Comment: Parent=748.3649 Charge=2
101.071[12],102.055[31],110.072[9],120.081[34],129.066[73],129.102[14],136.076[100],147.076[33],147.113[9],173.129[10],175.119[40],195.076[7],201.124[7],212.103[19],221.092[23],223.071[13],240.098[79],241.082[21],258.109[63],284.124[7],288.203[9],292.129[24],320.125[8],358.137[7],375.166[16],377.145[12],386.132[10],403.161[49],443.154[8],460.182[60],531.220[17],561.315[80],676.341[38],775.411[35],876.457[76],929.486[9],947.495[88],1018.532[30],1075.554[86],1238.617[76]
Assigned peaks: y1 +R 175.119, y2 +L 288.203, y4 +SW 561.315, y5 +D 676.341, y6 +V 775.411, y7 +T 876.457, y8 +A 947.495, y9 +A 1018.532, y10 +G 1075.554, y11 +Y 1238.617, b2 +EQ 258.109, y8-H2O 929.486, b2-H2O 240.098, b2-NH3 241.082, b3-H2O 403.161, b4-H2O 460.182, b5-H2O 531.220, a1 102.055, internal GA 129.066, internal TV-CO 173.129, internal TV 201.124, internal YG 221.092, internal QY 292.129, imm. Q 101.071, imm. Y 136.076
Call: EQYGAATVDSWLR
Confidence in the match: 99%
Mass error: +3.3 ppm; Matched intensity: 85%; Backbone bonds with an ion: 10 of 12; Measured neutral mass: 1494.715 Da; Order taken from the database: E1-Q2, S10-W11

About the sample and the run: The protease here was trypsin. Acquisition details: instrument Q Exactive HF, fragmentation HCD.